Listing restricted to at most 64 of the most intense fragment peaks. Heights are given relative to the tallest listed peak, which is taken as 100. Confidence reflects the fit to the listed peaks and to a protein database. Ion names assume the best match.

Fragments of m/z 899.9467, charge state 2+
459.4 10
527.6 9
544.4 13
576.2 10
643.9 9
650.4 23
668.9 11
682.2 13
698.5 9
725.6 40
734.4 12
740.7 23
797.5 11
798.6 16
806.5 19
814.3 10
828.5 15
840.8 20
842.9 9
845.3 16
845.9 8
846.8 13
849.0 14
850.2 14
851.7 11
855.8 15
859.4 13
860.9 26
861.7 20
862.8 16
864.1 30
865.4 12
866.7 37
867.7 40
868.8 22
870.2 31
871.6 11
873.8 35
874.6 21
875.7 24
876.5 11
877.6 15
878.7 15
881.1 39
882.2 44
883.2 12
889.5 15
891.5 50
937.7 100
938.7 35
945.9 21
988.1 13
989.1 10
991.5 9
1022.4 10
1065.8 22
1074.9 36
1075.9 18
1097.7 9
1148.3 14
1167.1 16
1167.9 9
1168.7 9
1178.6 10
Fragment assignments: 459.4 = y4, 725.6 = y6, 740.7 = y14^2+, 814.3 = y15^2+, 937.7 = y8, 938.7 = y8 isotope, 1065.8 = y9
Proposed sequence: TAFGGQATKPDHENVAR - 98%
PTMs: none | Error: +1.7 ppm | Explained intensity: 19% | Measured neutral mass: 1797.879 Da | Residues whose order the peaks leave open: T1-A2, G4-T8, P10-D11, H12-E13, N14-R17

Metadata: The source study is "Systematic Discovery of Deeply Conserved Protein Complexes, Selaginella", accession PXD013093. The sample is from Selaginella moellendorffii. Protein cleavage by trypsin. Instrument: Orbitrap Fusion Lumos. The fragment scans are low resolution (about ±0.5 m/z).